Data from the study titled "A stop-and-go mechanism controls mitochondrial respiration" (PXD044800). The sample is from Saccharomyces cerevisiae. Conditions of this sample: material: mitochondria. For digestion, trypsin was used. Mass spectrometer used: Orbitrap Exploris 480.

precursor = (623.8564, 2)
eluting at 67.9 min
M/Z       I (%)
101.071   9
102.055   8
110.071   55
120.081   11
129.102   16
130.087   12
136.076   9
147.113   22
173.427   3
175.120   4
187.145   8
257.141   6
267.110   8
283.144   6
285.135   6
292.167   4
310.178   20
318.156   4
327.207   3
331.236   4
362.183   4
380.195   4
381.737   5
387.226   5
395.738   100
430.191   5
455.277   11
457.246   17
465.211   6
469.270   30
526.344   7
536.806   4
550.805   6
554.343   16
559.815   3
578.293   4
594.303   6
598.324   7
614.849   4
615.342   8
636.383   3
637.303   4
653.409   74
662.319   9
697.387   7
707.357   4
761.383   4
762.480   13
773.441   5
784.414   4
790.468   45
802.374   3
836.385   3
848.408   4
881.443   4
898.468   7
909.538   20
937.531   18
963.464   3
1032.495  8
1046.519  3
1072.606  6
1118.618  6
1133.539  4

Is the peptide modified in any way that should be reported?
None.

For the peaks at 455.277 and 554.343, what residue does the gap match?
Spacing 99.066 -> valine (V), residue mass 99.068.

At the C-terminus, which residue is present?
K (lysine).

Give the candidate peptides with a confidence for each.
* RIANVVHFYK - very strong

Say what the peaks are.
ion	m/z
H immonium	110.071
F immonium	120.081
y1-H2O	129.102
y1-NH3	130.087
Y immonium	136.076
y1	147.113
int(HF-CO)	257.141
int(HF)	285.135
y2-H2O	292.167
y2	310.178
b6(2+)	327.207
b7-NH3(2+)	387.226
b7(2+)	395.738
b4	455.277
y3	457.246
b8(2+)	469.270
a5	526.344
b9(2+)	550.805
b5	554.343
y4	594.303
precursor-H2O(2+)	614.849
precursor-NH3(2+)	615.342
b6-NH3	636.383
b6	653.409
a7	762.480
b7-NH3	773.441
b7	790.468
a8	909.538
b8	937.531

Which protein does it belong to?
ATP synthase subunit f, mitochondrial (ATP17, Q06405), residues 29 to 38.